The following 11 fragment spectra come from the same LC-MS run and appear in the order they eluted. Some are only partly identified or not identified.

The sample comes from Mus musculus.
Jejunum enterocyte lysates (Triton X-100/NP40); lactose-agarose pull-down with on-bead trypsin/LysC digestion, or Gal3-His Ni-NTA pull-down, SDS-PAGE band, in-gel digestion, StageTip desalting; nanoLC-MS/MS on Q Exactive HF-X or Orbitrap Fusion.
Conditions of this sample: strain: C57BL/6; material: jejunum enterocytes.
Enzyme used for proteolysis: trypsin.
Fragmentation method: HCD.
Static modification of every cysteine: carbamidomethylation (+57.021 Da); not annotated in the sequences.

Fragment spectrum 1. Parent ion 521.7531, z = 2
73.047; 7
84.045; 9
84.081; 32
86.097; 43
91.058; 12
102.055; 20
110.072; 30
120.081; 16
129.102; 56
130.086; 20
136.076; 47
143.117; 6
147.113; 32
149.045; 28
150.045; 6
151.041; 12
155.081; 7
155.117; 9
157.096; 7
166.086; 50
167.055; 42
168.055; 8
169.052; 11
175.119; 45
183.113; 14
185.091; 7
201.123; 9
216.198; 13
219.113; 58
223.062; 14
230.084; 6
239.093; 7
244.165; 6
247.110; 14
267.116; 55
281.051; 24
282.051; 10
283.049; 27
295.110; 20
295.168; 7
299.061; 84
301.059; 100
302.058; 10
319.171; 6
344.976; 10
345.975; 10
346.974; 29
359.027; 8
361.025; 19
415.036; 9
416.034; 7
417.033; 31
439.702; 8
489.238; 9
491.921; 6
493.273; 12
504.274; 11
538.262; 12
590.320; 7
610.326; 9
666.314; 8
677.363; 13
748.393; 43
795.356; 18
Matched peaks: 136.076 (imm Y) | 175.119 (y_1) | 267.116 (a_2) | 295.110 (b_2) | 319.171 (y_3) | 590.320 (y_6) | 677.363 (y_7) | 748.393 (y_8)
Best candidate: YMASTAVGSR [secure, 99%]
Monoisotopic mass: 1041.4913 Da | Protein match: Supervillin (Svil, Q8K4L3) | Protein's organism: Mus musculus | Measured neutral mass: 1041.492 Da

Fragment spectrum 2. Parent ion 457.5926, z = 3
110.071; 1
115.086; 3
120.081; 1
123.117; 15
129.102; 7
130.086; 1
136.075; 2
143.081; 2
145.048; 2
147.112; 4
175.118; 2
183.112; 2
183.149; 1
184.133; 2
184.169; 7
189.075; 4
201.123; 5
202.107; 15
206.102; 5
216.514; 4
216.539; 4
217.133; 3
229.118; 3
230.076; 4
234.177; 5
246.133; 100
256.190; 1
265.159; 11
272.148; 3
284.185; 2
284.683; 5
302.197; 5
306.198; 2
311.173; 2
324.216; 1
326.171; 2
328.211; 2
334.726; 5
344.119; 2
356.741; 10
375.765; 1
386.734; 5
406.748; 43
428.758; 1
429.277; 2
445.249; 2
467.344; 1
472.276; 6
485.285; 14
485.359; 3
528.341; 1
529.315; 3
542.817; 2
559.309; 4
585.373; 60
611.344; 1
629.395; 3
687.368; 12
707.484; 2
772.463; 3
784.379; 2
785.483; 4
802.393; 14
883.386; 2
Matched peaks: 115.086 (a_2) | 129.102 (y_1-H2O) | 130.086 (y_1-NH3) | 143.081 (b_2) | 147.112 (y_1) | 306.198 (y_6-H2O^2+) | 429.277 (y_4) | 528.341 (y_5) | 542.817 (y_11^2+) | 629.395 (y_6) | 785.483 (y_8)
Best candidate: AAGSGELGVTVKGPK [probable, 90%]
Monoisotopic mass: 1369.7565 Da | Protein match: Filamin-B (Flnb, Q80X90) | Protein's organism: Mus musculus | Measured neutral mass: 1369.756 Da
Probable second peptide in the scan: IDGASPLDK (2+, m/z 458.24): 229.118 (b_2) | 472.276 (y_4) | 559.309 (y_5) | 687.368 (y_7) | 802.393 (y_8)

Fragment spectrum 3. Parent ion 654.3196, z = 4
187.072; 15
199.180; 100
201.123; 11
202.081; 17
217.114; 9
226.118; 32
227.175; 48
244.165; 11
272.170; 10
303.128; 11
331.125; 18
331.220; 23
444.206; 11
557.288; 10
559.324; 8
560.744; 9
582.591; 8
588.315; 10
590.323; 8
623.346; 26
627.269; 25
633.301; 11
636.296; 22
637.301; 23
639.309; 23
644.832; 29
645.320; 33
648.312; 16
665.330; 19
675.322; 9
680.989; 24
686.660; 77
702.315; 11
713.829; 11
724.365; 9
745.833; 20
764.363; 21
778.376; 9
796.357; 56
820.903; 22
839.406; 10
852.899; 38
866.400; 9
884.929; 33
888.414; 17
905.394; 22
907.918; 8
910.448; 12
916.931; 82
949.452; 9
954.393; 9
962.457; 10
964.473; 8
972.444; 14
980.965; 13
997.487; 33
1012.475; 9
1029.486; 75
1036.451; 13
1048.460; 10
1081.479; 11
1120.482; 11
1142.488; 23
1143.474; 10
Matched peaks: 187.072 (GE internal) | 199.180 (a_2) | 201.123 (IS internal) | 202.081 (SGG internal) | 226.118 (PQ internal) | 227.175 (b_2) | 331.125 (SGGE internal) | 331.220 (y_2) | 557.288 (b_6) | 559.324 (y_4) | 686.660 (y_18^3+) | 702.315 (y_11^2+) | 713.829 (y_12-CH4SO^2+) | 745.833 (y_12^2+) | 764.363 (y_13-CH4SO^2+) | 796.357 (y_13^2+) | 820.903 (y_14-CH4SO^2+) | 852.899 (y_14^2+) | 884.929 (y_16-CH4SO^2+) | 888.414 (y_15^2+) | 907.918 (y_16-H2O^2+) | 910.448 (b_10) | 916.931 (y_16^2+) | 962.457 (b_19-NH3^2+) | 972.444 (y_17-NH3^2+) | 980.965 (y_17^2+) | 997.487 (y_18-CH4SO^2+) | 1029.486 (y_18^2+)
Best candidate: IISGGEPQGALTSTM(ox)THNEDLDRR [probable, 90%]
Monoisotopic mass: 2613.2453 Da | Protein match: Coiled-coil domain-containing protein 93 (Ccdc93, Q7TQK5) | Protein's organism: Mus musculus | Measured neutral mass: 2613.249 Da

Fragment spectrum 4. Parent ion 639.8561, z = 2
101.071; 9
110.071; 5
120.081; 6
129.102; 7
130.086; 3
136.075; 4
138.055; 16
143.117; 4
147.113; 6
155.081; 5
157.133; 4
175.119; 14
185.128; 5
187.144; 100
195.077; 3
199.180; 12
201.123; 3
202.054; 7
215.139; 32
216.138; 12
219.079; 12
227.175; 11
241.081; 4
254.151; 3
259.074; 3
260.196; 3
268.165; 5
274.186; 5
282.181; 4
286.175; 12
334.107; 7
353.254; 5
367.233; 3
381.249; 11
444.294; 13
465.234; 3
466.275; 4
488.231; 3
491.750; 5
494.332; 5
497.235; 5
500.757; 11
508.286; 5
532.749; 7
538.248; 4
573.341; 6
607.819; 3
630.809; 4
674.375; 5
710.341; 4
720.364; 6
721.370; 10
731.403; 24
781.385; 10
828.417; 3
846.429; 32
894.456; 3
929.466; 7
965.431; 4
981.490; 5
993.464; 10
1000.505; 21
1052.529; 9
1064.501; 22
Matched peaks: 129.102 (y_1-H2O) | 130.086 (y_1-NH3) | 136.075 (imm Y) | 147.113 (y_1) | 199.180 (a_2) | 227.175 (b_2) | 367.233 (b_4-H2O) | 466.275 (y_3) | 710.341 (y_5) | 781.385 (y_6) | 894.456 (y_7) | 981.490 (y_8) | 1052.529 (y_9)
Best candidate: LLASIAEDYRK [probable, 90%]
Monoisotopic mass: 1277.6980 Da | Protein match: GTPase-activating protein and VPS9 domain-containing protein 1 (Gapvd1, Q6PAR5) | Protein's organism: Mus musculus | Measured neutral mass: 1277.698 Da

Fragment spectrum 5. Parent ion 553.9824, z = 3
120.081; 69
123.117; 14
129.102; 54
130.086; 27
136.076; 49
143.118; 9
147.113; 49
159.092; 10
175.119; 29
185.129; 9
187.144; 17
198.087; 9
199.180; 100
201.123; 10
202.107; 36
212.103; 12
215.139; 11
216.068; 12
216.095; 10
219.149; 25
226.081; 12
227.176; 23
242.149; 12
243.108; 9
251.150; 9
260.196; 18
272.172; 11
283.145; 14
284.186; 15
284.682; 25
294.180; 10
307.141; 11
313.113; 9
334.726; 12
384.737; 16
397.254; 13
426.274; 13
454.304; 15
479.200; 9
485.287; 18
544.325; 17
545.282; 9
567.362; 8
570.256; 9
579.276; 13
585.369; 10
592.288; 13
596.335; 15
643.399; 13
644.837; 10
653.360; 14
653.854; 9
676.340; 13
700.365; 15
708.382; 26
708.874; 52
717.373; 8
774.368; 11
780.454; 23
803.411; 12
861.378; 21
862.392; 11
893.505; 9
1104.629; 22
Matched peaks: 120.081 (imm F) | 129.102 (y_1-H2O) | 130.086 (y_1-NH3) | 147.113 (y_1) | 199.180 (a_2) | 212.103 (PN internal) | 227.176 (b_2) | 242.149 (IQ internal) | 243.108 (QN internal) | 251.150 (LH internal) | 260.196 (y_2) | 397.254 (y_3) | 544.325 (y_4) | 596.335 (y_10^2+) | 643.399 (y_5) | 644.837 (y_11-NH3^2+) | 653.360 (b_6) | 708.382 (y_12-H2O^2+) | 708.874 (y_12-NH3^2+) | 717.373 (y_12^2+) | 780.454 (y_6) | 1104.629 (y_9)
Best candidate: LIQNSPNLHVFHLK [secure, 99%]
Monoisotopic mass: 1658.9257 Da | Measured neutral mass: 1658.925 Da

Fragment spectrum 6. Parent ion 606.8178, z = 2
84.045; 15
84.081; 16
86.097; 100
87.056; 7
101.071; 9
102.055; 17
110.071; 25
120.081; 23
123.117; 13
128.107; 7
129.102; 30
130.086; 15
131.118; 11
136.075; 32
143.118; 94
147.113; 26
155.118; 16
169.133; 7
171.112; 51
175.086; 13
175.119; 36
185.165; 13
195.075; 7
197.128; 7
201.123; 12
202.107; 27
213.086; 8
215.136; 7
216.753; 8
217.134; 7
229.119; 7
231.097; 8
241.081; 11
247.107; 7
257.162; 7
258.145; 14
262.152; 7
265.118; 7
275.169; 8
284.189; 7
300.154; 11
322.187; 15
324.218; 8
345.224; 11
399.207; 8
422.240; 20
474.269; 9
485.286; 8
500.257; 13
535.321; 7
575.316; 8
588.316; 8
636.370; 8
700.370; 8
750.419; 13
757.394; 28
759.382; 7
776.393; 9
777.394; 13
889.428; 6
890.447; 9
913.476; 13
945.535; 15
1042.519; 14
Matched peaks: 84.045 (imm E-H2O) | 84.081 (imm K-NH3) | 86.097 (imm L/I) | 87.056 (imm N) | 101.071 (imm Q) | 102.055 (imm E) | 120.081 (imm F) | 129.102 (y_1-H2O) | 130.086 (y_1-NH3) | 136.075 (imm Y) | 143.118 (a_2) | 147.113 (y_1) | 171.112 (b_2) | 201.123 (VE-CO internal) | 229.119 (VE internal) | 257.162 (y_2-H2O) | 258.145 (y_2-NH3) | 275.169 (y_2) | 300.154 (b_3) | 422.240 (y_3) | 535.321 (y_4) | 636.370 (y_5) | 750.419 (y_6) | 913.476 (y_7) | 1042.519 (y_8)
Best candidate: AVEYNTLFQK [secure, 99%]
Monoisotopic mass: 1211.6186 Da | Protein match: AP-1 complex subunit gamma-like 2 (Ap1g2, O88512) | Protein's organism: Mus musculus | Measured neutral mass: 1211.621 Da

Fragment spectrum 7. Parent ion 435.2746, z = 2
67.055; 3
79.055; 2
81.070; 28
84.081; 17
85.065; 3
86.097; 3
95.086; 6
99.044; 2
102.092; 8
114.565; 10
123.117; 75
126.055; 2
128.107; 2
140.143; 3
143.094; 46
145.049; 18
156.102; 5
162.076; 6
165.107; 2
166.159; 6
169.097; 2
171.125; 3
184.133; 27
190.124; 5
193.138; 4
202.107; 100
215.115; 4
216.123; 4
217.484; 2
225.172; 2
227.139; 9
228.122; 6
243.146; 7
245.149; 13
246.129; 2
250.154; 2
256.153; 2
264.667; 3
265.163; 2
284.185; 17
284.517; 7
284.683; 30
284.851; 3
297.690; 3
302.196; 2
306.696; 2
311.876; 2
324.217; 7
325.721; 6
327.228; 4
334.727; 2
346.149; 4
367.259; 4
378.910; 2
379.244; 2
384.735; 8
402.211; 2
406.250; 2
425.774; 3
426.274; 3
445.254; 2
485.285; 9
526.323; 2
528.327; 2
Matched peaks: 84.081 (imm K-NH3) | 169.097 (b_2-NH3) | 256.153 (y_4-NH3^2+) | 264.667 (y_4^2+) | 284.185 (b_5^2+) | 324.217 (b_3-H2O) | 426.274 (parent-H2O^2+) | 528.327 (y_4)
Best candidate: KGRPKQR [favoured, 75%]
Measured neutral mass: 868.535 Da

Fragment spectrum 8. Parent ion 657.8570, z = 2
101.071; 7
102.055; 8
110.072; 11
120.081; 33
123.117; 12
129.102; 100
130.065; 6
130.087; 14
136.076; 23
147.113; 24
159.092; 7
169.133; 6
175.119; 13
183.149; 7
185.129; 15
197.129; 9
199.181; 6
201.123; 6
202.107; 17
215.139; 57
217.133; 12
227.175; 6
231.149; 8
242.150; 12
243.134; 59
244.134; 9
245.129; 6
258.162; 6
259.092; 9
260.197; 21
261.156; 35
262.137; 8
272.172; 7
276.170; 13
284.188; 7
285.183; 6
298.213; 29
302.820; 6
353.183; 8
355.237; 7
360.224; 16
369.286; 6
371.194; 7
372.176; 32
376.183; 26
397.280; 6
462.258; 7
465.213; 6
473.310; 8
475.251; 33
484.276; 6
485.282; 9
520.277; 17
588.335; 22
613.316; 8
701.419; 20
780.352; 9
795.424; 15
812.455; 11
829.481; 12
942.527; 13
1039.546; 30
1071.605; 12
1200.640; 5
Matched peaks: 120.081 (imm F) | 129.102 (y_1-H2O) | 130.087 (y_1-NH3) | 136.076 (imm Y) | 147.113 (y_1) | 258.162 (b_2-H2O) | 260.197 (y_2) | 276.170 (b_2) | 462.258 (y_4) | 465.213 (PFGY internal) | 520.277 (y_9^2+) | 795.424 (y_7) | 1039.546 (y_9)
Best candidate: KFPFGYISDLK [secure, 99%]
Monoisotopic mass: 1313.7020 Da | Measured neutral mass: 1313.699 Da
Probable second peptide in the scan: IEELQLIVNDK (2+, m/z 657.37): 243.134 (b_2) | 372.176 (b_3) | 376.183 (y_3) | 475.251 (y_4) | 588.335 (y_5) | 613.316 (b_5) | 701.419 (y_6) | 829.481 (y_7) | 1071.605 (y_9) | 1200.640 (y_10)

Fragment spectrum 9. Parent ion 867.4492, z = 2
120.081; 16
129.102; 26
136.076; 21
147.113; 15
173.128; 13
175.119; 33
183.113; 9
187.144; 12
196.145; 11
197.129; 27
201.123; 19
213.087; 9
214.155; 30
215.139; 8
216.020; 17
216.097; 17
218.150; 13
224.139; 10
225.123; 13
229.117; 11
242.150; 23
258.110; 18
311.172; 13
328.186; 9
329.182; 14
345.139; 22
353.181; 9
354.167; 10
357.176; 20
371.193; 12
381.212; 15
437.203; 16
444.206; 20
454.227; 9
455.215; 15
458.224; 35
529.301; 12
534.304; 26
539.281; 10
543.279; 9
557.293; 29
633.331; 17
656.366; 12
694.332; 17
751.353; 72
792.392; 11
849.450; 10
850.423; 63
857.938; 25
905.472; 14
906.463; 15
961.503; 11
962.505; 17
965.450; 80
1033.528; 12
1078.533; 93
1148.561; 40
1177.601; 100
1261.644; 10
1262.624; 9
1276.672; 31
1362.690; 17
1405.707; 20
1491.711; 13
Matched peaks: 136.076 (imm Y) | 173.128 (a_2) | 175.119 (y_1) | 183.113 (b_2-H2O) | 201.123 (b_2) | 216.097 (SQ internal) | 229.117 (EV internal) | 258.110 (QE internal) | 311.172 (b_3-H2O) | 328.186 (EVV internal) | 329.182 (b_3) | 345.139 (SQE internal) | 357.176 (QEV internal) | 444.206 (SQEV internal) | 458.224 (b_4) | 529.301 (a_5) | 534.304 (y_4) | 539.281 (b_5-H2O) | 557.293 (b_5) | 656.366 (b_6) | 694.332 (y_5) | 751.353 (y_6) | 850.423 (y_7) | 965.450 (y_8) | 1078.533 (y_9) | 1177.601 (y_10) | 1276.672 (y_11) | 1405.707 (y_12)
Best candidate: LSQEVVLDVGCPYVR [secure, 99%]
Monoisotopic mass: 1732.8818 Da | Protein match: Alpha-mannosidase 2C1 (Man2c1, Q91W89) | Protein's organism: Mus musculus | Measured neutral mass: 1732.884 Da

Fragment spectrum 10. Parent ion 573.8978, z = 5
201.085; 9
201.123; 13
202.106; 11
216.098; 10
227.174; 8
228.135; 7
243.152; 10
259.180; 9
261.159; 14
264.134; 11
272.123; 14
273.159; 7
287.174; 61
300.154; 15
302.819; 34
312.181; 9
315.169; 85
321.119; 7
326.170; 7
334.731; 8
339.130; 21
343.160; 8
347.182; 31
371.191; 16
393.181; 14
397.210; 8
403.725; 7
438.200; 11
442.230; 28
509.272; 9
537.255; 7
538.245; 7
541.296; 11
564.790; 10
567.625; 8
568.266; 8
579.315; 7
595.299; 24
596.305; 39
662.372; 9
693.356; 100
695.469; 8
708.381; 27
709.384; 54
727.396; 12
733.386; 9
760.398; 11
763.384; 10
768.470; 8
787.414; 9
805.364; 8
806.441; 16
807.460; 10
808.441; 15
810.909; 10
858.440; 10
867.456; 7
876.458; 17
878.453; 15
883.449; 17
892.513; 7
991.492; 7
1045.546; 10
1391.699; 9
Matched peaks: 216.098 (SGA internal) | 272.123 (b_3) | 300.154 (AEV internal) | 312.181 (y_2) | 347.182 (y_5^2+) | 371.191 (b_4) | 403.725 (y_6^2+) | 442.230 (b_5) | 541.296 (b_6) | 596.305 (y_4) | 693.356 (y_5) | 806.441 (y_6) | 810.909 (y_13^2+) | 867.456 (y_14^2+) | 991.492 (y_8-NH3)
Best candidate: AAEVAVQSGATFITHLFNAMLPFHHR [probable, 90%]
Monoisotopic mass: 2864.4544 Da | Protein match: N-acetylglucosamine-6-phosphate deacetylase (Amdhd2, Q8JZV7) | Protein's organism: Mus musculus | Measured neutral mass: 2864.453 Da

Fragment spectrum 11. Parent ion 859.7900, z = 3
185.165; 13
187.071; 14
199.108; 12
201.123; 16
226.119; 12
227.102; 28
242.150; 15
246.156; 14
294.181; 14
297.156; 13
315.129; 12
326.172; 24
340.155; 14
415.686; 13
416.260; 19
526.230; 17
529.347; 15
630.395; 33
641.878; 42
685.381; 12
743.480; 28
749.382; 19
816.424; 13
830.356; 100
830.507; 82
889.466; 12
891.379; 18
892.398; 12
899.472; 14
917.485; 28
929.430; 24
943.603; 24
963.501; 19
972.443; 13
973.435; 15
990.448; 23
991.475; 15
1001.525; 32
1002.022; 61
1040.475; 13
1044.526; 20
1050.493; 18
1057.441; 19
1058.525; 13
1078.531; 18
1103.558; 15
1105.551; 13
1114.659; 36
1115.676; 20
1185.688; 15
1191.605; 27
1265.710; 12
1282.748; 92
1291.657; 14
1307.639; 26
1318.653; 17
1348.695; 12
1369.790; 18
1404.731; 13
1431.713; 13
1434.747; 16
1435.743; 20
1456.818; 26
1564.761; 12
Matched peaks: 187.071 (b_2) | 226.119 (PAG internal) | 315.129 (b_3) | 416.260 (y_3) | 526.230 (b_6-H2O) | 529.347 (y_4) | 630.395 (y_5) | 641.878 (y_12^2+) | 685.381 (y_13^2+) | 743.480 (y_6) | 830.507 (y_7) | 891.379 (b_9-H2O) | 943.603 (y_8) | 990.448 (b_10-H2O) | 1103.558 (b_11-H2O) | 1114.659 (y_10) | 1185.688 (y_11) | 1265.710 (y_12-NH3) | 1282.748 (y_12) | 1369.790 (y_13) | 1456.818 (y_14)
Best candidate: DAQGTATYTVLSSPAGNLSLTLLQR [secure, 99%]
Monoisotopic mass: 2576.3446 Da | Protein match: 4-hydroxyphenylpyruvate dioxygenase-like protein (Hpdl, Q8K248) | Protein's organism: Mus musculus | Measured neutral mass: 2576.348 Da